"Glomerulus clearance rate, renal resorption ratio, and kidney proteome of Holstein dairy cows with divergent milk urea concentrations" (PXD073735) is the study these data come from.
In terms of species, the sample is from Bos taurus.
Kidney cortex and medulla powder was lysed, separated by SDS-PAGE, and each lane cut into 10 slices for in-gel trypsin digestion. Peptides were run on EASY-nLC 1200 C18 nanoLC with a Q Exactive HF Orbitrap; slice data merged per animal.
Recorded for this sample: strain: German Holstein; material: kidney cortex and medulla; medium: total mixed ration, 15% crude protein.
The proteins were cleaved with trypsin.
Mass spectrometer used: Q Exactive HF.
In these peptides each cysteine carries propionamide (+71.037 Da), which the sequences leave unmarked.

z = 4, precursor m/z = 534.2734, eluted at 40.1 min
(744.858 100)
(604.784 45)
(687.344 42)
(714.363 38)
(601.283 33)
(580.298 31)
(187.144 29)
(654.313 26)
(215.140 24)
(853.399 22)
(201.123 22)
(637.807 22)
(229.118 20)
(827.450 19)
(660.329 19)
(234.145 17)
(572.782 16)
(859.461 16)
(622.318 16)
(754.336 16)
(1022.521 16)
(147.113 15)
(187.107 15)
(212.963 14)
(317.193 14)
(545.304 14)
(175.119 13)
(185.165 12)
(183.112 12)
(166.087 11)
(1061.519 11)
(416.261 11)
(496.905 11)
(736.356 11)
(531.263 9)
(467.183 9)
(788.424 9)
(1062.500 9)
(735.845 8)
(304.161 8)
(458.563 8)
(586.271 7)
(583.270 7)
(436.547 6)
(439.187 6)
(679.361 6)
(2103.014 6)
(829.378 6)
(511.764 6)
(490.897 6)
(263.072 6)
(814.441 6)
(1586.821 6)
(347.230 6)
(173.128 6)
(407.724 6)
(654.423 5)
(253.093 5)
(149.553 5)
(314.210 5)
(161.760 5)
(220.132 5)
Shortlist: {"KLEDDILVM[+15.9949]DDQNNKLSK": "90%"}
Modifications: oxidation on M9; Calculated monoisotopic mass: 2133.0623 Da; Backbone bonds with an ion: 8 of 17; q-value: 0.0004; From protein: Myosin-11 (MYH11, A0A3Q1LWN6); Organism: Bos taurus; Precursor neutral mass: 2133.064 Da
Assigned peaks: 147.11 [y1 +K], 234.15 [y2 +S], 347.23 [y3 +L], 1061.52 [y9], 531.26 [y9++], 604.78 [y10++ +M[+15.9949]], 654.31 [y11++ +V], 436.55 [y11+++], 601.28 [b5], 714.36 [b6 +I], 827.45 [b7 +L], 814.44 [y7-NH3], 407.72 [y7-NH3++], 572.78 [y10-CH4SO++], 622.32 [y11-CH4SO++], 583.27 [b5-H2O]